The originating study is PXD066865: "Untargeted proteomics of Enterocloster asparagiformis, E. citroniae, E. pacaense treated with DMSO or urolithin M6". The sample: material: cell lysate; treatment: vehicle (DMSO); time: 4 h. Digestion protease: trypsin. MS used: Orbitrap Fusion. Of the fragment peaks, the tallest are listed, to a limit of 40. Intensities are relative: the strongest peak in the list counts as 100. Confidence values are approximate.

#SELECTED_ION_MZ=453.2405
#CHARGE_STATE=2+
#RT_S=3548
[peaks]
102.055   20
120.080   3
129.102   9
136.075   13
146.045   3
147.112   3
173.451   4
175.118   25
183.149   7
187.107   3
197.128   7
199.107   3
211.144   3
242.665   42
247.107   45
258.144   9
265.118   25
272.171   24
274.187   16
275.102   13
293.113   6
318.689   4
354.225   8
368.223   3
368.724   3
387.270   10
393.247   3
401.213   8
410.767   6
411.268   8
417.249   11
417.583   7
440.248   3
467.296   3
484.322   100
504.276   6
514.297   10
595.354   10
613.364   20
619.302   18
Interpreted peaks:
y1 +R: 175.118
y2 +V: 274.187
y3 +I: 387.270
y4 +P: 484.322
y4(2+): 242.665
y5 +E: 613.364
b2 +EY: 293.113
y4-NH3: 467.296
y5-H2O: 595.354
b2-H2O: 275.102
a1: 102.055
a2: 265.118
int. PI-CO: 183.149
int. PI: 211.144
Imm-Y: 136.075
Ranked matches:
  EYEPIVR (0.99)
PTMs: none; Precursor error: +1.1 ppm; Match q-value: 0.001; Measured neutral mass: 904.466 Da; Order not fixed by the main ion series: E1-Y2